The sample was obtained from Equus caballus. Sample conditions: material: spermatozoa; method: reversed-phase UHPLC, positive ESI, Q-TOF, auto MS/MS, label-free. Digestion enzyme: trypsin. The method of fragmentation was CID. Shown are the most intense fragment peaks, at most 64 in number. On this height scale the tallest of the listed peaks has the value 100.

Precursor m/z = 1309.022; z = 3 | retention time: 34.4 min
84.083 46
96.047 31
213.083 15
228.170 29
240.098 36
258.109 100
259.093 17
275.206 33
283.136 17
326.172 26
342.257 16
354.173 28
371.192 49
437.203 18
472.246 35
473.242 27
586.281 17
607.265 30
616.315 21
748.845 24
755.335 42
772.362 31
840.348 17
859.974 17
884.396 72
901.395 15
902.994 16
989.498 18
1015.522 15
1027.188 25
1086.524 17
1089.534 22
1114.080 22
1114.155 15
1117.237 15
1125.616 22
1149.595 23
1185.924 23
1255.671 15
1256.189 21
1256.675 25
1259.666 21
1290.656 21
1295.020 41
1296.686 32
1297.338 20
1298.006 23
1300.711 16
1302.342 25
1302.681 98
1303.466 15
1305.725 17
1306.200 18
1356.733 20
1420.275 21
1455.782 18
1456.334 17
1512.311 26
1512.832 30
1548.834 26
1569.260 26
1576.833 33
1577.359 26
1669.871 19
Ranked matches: unassigned
Neutral mass: 3924.044 Da